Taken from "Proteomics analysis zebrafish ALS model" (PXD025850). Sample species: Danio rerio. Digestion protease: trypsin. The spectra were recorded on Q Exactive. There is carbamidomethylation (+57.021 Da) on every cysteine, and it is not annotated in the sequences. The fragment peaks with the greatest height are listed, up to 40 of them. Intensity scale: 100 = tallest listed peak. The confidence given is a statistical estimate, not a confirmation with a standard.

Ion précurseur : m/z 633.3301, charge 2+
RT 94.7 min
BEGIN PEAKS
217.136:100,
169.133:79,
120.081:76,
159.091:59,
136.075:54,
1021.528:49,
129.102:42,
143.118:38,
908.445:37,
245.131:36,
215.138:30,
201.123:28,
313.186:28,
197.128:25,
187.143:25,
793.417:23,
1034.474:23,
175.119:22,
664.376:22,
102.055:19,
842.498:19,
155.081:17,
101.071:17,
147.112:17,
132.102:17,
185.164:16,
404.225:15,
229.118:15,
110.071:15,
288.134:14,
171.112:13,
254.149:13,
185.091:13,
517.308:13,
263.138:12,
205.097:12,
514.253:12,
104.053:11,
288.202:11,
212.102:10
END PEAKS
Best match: IMLDEFITQR (very high, 99%)
PTMs: none | Chemical formula: C56H92N14O17S | Calculated mass: 1264.6486 Da | Backbone bonds with an ion: 7 of 9 | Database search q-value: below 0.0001 | From protein: Alcohol dehydrogenase 8b isoform X1 (adh8b, A0AC58H0Q9) | Protein positions: 340-349 | Protein's organism: Danio rerio | Observed mass: 1264.646 Da
Peak identities:
101.071  Imm-Q
102.055  Imm-E
104.053  Imm-M
120.081  Imm-F
175.119  y1
217.136  a2
245.131  b2
404.225  y3
517.308  y4
664.376  y5
793.417  y6
908.445  y7
1021.528  y8